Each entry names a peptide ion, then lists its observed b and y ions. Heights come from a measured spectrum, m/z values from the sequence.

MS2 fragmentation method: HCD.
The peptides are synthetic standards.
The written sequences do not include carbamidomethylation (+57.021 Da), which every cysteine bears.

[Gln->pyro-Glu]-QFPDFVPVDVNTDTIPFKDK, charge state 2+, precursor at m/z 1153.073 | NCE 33
(1687.89, 3) = y15+ | (1588.82, 57) = y14+ | (1491.77, 2) = y13+ | (1392.70, 9) = y12+ | (1277.67, 9) = y11+ | (1178.61, 9) = y10+ |
(1064.56, 4) = y9+ | (963.51, 4) = y8+ | (848.49, 11) = y7+ | (844.45, 3) = y15++ | (794.91, 22) = y14++ | (747.44, 5) = y6+ |
(717.32, 7) = b6+ | (696.85, 2) = y12++ | (634.36, 84) = y5+ | (618.26, 44) = b5+ | (537.30, 3) = y4+ | (471.19, 100) = b4+ |
(390.23, 8) = y3+ | (356.16, 7) = b3+ | (262.14, 7) = y2+ | (147.11, 1) = y1+

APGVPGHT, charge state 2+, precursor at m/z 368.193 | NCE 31
(567.29, 17) = y6+ | (411.20, 100) = y4+ | (332.67, 28) = y7++ | (314.15, 9) = y3+ | (257.12, 30) = y2+ | (226.12, 13) = b3+ |
(169.10, 13) = b2+

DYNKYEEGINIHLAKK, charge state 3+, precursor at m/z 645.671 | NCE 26
(993.62, 4) = y9+ | (910.49, 3) = y15++ | (894.95, 3) = b15++ | (828.96, 51) = y14++ | (823.51, 8) = y7+ | (813.34, 3) = b6+ |
(738.84, 3) = b12++ | (709.47, 4) = y6+ | (707.89, 100) = y12++ | (684.30, 6) = b5+ | (626.36, 21) = y11++ | (596.39, 8) = y5+ |
(561.84, 10) = y10++ | (521.24, 36) = b4+ | (497.31, 11) = y9++ | (459.33, 4) = y4+ | (412.26, 3) = y7++ | (355.24, 2) = y6++ |
(346.24, 2) = y3+ | (298.70, 3) = y5++ | (279.10, 7) = b2+ | (275.21, 2) = y2+ | (147.11, 11) = y1+

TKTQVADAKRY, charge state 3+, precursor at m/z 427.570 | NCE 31
(950.51, 4) = y8+ | (822.45, 53) = y7+ | (744.39, 8) = b7+ | (723.38, 61) = y6+ | (652.34, 54) = y5+ | (590.33, 13) = y10++ |
(558.32, 8) = b5+ | (537.31, 34) = y4+ | (526.28, 87) = y9++ | (475.76, 13) = y8++ | (466.28, 20) = y3+ | (459.26, 14) = b4+ |
(411.73, 10) = y7++ | (362.19, 11) = y6++ | (338.18, 13) = y2+ | (331.20, 4) = b3+ | (326.67, 9) = y5++ | (279.67, 3) = b5++ |
(269.16, 100) = y4++ | (233.64, 3) = y3++ | (230.15, 25) = b2+

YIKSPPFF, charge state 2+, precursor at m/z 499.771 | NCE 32
(835.47, 9) = y7+ | (833.46, 12) = b7+ | (722.39, 46) = y6+ | (686.39, 3) = b6+ | (594.29, 14) = y5+ | (589.33, 39) = b5+ |
(507.26, 100) = y4+ | (492.28, 18) = b4+ | (410.21, 13) = y3+ | (405.25, 6) = b3+ | (343.70, 23) = b6++ | (313.15, 16) = y2+ |
(295.17, 32) = b5++ | (277.15, 11) = b2+ | (166.09, 92) = y1+

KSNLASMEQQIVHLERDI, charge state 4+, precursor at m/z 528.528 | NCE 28
(1122.63, 2) = y9+ | (994.57, 5) = y8+ | (881.48, 16) = y7+ | (861.41, 7) = b8+ | (834.92, 2) = y14++ | (799.40, 50) = y13++ |
(782.42, 29) = y6+ | (755.89, 27) = y12++ | (733.87, 2) = b13++ | (732.37, 30) = b7+ | (690.37, 100) = y11++ | (645.36, 16) = y5+ |
(625.85, 66) = y10++ | (615.81, 2) = b11++ | (601.33, 64) = b6+ | (561.82, 43) = y9++ | (559.27, 2) = b10++ | (533.27, 8) = y13+++ |
(532.27, 12) = y4+ | (514.30, 36) = b5+ | (504.26, 14) = y12+++ | (497.79, 25) = y8++ | (495.24, 2) = b9++ | (460.58, 3) = y11+++ |
(443.26, 63) = b4+ | (441.25, 21) = y7++ | (431.21, 4) = b8++ | (417.57, 4) = y10+++ | (403.23, 6) = y3+ | (391.71, 18) = y6++ |
(330.18, 14) = b3+ | (301.17, 9) = b6++ | (257.65, 9) = b5++ | (216.13, 2) = b2+ | (132.10, 4) = y1+

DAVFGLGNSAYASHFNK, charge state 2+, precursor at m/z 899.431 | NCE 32
(1512.72, 33) = y14+ | (1365.65, 81) = y13+ | (1308.63, 30) = y12+ | (1195.55, 100) = y11+ | (1138.53, 22) = y10+ | (1024.48, 32) = y9+ |
(937.45, 31) = y8+ | (866.42, 47) = y7+ | (861.41, 4) = b9+ | (756.87, 30) = y14++ | (703.35, 36) = y6+ | (683.33, 10) = y13++ |
(654.82, 13) = y12++ | (632.32, 49) = y5+ | (603.31, 8) = b6+ | (598.28, 15) = y11++ | (545.28, 33) = y4+ | (490.23, 28) = b5+ |
(433.21, 11) = b4+ | (408.22, 20) = y3+ | (286.14, 78) = b3+ | (261.16, 20) = y2+ | (187.07, 80) = b2+ | (147.11, 12) = y1+

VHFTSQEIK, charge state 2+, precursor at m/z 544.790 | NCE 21
(942.47, 5) = b8+ | (852.45, 100) = y7+ | (829.38, 14) = b7+ | (705.38, 18) = y6+ | (495.26, 55) = y8++ | (384.20, 18) = b3+ |
(260.20, 9) = y2+ | (237.13, 77) = b2+ | (147.11, 5) = y1+

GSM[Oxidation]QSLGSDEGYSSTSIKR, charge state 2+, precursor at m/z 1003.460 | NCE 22
(1831.80, 14) = b18+ | (1586.77, 29) = y15+ | (1499.73, 35) = y14+ | (1402.54, 8) = b14+ | (1386.65, 100) = y13+ | (1329.63, 33) = y12+ |
(1242.60, 22) = y11+ | (1228.48, 11) = b12+ | (1127.57, 48) = y10+ | (1008.39, 9) = b10+ | (998.53, 43) = y9+ | (931.43, 20) = y17++ |
(879.35, 32) = b9+ | (857.92, 24) = y16++ | (793.89, 13) = y15++ | (778.44, 29) = y7+ | (691.41, 13) = y6+ | (677.29, 14) = b7+ |
(620.27, 24) = b6+ | (507.19, 16) = b5+ | (303.21, 14) = y2+ | (292.10, 8) = b3+ | (175.12, 22) = y1+

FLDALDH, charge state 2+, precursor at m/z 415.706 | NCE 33
(683.34, 18) = y6+ | (570.25, 61) = y5+ | (455.22, 20) = y4+ | (384.19, 16) = y3+ | (376.19, 4) = b3+ | (271.10, 75) = y2+ |
(261.16, 7) = b2+ | (156.08, 100) = y1+

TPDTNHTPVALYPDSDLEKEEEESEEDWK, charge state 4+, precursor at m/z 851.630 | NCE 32
(1679.73, 2) = y13+ | (1566.64, 4) = y12+ | (1437.60, 9) = y11+ | (1319.09, 2) = y22++ | (1310.64, 11) = b12+ | (1309.51, 12) = y10+ |
(1221.03, 6) = y20++ | (1185.51, 4) = y19++ | (1180.46, 9) = y9+ | (1147.57, 29) = b11+ | (1128.97, 17) = y18++ | (1051.42, 6) = y8+ |
(1047.44, 100) = y17++ | (1034.49, 32) = b10+ | (998.91, 14) = y16++ | (963.45, 8) = b9+ | (941.40, 20) = y15++ | (922.38, 7) = y7+ |
(897.88, 2) = y14++ | (840.37, 6) = y13++ | (793.34, 12) = y6+ | (767.33, 25) = b7+ | (752.98, 5) = y18+++ | (719.30, 3) = y11++ |
(706.30, 6) = y5+ | (698.63, 20) = y17+++ | (666.28, 12) = b6+ | (655.82, 3) = b12++ | (577.26, 10) = y4+ | (574.29, 14) = b11++ |
(529.23, 4) = b5+ | (517.75, 37) = b10++ | (482.23, 21) = b9++ | (448.22, 11) = y3+ | (432.70, 4) = b8++ | (384.17, 9) = b7++ |
(333.65, 8) = b6++ | (333.19, 63) = y2+ | (314.13, 3) = b3+ | (199.11, 6) = b2+ | (147.11, 10) = y1+